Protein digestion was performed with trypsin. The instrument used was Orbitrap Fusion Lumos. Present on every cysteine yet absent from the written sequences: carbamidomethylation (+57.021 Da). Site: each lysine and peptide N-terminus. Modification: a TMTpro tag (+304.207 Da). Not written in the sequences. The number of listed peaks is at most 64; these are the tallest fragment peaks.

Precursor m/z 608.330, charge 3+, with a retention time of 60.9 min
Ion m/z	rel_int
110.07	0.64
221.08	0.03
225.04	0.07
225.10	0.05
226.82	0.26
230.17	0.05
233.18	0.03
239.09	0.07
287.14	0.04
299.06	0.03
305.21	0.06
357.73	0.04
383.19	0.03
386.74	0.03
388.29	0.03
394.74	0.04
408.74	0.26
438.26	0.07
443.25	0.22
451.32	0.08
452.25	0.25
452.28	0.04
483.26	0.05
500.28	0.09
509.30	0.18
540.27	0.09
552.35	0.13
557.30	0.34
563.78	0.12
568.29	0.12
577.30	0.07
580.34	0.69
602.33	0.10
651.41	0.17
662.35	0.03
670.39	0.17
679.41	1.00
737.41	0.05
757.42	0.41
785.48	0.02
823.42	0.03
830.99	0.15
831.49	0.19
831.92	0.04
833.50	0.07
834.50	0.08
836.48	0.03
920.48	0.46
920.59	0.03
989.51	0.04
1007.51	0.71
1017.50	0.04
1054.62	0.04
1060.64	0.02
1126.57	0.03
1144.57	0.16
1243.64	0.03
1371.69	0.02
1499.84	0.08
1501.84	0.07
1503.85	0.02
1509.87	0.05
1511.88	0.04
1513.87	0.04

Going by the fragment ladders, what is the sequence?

The neutral mass is 1821.968 Da for the 3+ precursor at m/z 608.330.

Stepping through the y ions from the C-terminus, beginning from water plus a proton (19.018):
y? 500.28: +481.26 = a stretch of undetermined residues
y? 557.30: +57.02 = G
y? 670.39: +113.09 = L/I
y? 757.42: +87.03 = S
y? 920.48: +163.06 = Y
y? 1007.51: +87.03 = S
y? 1144.57: +137.06 = H
y? 1243.64: +99.07 = V
y? 1371.69: +128.05 = a gap consistent with Q, or A + G
What is left from the last y ion to MH+: 451.29 = F with the terminal +304.21

b series, read from the N-terminus, beginning at a proton (1.007):
b1 452.28: +451.27 = F with the terminal +304.21
b2 509.30: +57.02 = G
b3 580.34: +71.04 = A
b4 679.41: +99.07 = V

These steps get as far as FGAVHSYSLG<481.26>, leaving the gaps open. L = Leu or Ile.

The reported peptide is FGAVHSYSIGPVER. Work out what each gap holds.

PVER weighs 481.265, for the gap of 481.26.
Its calculated mass is 1821.970 Da, and the precursor gives 1821.968.

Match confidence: 0.99
Peak assignments: 110.07 imm H; 225.10 int HS; 287.14 y2-NH3+; 305.21 whole tag; 383.19 int GPVE; 408.74 b5++; 443.25 b6-H2O++; 452.25 b6++; 452.28 b1+; 483.26 y4-NH3+; 500.28 y4+; 509.30 b2+; 540.27 y5-NH3+; 552.35 a3+; 557.30 y5+; 563.78 y10-H2O++; 568.29 b8-H2O++; 577.30 b8++; 580.34 b3+; 602.33 prec-H2O+++; 651.41 a4+; 662.35 b10++; 670.39 y6+; 679.41 b4+; 757.42 y7+; 920.48 y8+; 989.51 y9-H2O+; 1007.51 y9+; 1126.57 y10-H2O+; 1144.57 y10+; 1243.64 y11+; 1371.69 y13+